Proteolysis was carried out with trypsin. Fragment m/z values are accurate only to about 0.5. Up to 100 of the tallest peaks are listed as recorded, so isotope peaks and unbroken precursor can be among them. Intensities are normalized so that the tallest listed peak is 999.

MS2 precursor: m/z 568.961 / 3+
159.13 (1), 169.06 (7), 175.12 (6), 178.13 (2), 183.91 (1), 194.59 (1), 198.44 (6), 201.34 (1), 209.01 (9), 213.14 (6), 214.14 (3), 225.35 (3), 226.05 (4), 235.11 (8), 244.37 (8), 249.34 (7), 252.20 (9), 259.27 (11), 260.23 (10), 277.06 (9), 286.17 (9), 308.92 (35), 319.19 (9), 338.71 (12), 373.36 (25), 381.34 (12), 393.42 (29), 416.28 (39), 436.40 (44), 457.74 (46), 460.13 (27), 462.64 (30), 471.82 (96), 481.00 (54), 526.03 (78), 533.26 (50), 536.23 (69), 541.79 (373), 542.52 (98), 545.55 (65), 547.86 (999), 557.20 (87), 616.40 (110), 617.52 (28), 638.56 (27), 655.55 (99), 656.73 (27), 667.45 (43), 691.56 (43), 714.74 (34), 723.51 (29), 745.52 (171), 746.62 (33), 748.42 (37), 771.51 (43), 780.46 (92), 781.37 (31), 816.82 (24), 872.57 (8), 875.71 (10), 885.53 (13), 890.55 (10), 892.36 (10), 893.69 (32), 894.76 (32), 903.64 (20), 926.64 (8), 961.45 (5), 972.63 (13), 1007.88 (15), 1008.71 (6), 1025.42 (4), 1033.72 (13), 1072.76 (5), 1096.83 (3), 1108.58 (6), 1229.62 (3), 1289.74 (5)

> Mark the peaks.
416.28: y3 +RLK | 616.40: y5 +AE | 308.92: y5++ | 745.52: y6 +E | 373.36: y6++ | 903.64: y8 +SA | 526.03: y9++ +M(+15.99) | 655.55: b5 | 481.00: b8++ +M(+15.99)SA | 723.51: b12++ | 436.40: b7-H2O++ | 471.82: b8-H2O++ | 617.52: y5 M+1 | 656.73: b5 M+1 | 746.62: y6 M+1

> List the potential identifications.
QRQLEM(+15.99)SAEAERLK
Estimated confidence: very strong

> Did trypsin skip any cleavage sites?
2 missed: after R2 and R12.